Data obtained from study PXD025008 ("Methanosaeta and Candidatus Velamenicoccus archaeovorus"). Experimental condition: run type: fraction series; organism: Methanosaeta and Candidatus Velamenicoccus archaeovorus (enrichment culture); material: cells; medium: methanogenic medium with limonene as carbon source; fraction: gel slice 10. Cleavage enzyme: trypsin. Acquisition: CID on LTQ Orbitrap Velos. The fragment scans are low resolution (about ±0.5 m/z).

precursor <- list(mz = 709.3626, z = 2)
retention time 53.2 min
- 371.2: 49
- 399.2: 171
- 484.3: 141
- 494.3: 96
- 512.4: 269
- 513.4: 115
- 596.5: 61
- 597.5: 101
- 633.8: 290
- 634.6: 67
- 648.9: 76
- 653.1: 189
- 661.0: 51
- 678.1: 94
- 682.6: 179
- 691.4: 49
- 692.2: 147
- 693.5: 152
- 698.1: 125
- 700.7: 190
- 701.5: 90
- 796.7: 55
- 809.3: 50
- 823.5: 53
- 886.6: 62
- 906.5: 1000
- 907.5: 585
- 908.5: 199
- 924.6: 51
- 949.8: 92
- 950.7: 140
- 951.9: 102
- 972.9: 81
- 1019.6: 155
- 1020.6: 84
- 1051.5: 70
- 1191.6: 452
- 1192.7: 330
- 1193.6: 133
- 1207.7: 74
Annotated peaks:
| m/z | ion |
|---|---|
| 371.2 | a4+ |
| 399.2 | b4+ |
| 484.3 | a5+ |
| 494.3 | y4+ or b5-H2O+ |
| 512.4 | b5+ |
| 513.4 | b5+ isotope |
| 596.5 | y11++ |
| 653.1 | y12++ |
| 700.7 | precursor-H2O++ |
| 809.3 | y7+ |
| 906.5 | y8+ |
| 907.5 | y8+ isotope |
| 924.6 | b9+ |
| 1019.6 | y9+ |
| 1020.6 | y9+ isotope |
| 1191.6 | y11+ |
| 1192.7 | y11+ isotope |
Match: ILGDLPSDISMEK
How sure: 99%
Elemental formula: C61H104N14O22S | Mass error: -4.5 ppm | Intensity explained: 62% | Backbone bonds with an ion: 6 of 12